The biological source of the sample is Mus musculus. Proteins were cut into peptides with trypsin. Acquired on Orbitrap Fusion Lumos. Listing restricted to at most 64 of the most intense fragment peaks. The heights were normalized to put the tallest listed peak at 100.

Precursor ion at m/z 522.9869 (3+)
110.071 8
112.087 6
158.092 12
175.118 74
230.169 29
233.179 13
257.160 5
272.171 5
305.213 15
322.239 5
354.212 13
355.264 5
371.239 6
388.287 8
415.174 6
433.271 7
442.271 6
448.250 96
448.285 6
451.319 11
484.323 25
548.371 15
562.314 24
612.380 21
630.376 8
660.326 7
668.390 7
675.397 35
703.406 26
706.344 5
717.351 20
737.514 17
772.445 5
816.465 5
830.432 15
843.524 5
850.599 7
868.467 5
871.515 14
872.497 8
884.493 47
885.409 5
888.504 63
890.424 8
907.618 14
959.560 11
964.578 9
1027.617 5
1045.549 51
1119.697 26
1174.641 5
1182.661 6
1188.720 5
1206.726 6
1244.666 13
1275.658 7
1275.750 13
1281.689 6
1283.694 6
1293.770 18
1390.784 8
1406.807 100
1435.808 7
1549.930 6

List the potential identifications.
[+304.2071]-K[+304.2071]LGPDSSVR
Match confidence: firm
Not ruled out: -

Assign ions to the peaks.
* 175.118 = y1
* 448.250 = y4
* 660.326 = y6
* 717.351 = y7
* 830.432 = y8
* 737.514 = b1
* 850.599 = b2
* 907.618 = b3
* 1119.697 = b5
* 1206.726 = b6
* 1293.770 = b7
* 158.092 = y1-NH3
* 257.160 = y2-NH3
* 1188.720 = b6-H2O
* 1275.750 = b7-H2O
* 112.087 = imm R-NH3
* 305.213 = tag ion

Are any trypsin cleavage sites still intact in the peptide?
The chain stayed uncut after K1, which makes 1.

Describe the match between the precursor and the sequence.
The theoretical value, m/z 522.9868, yields a relative error of +0.1 ppm.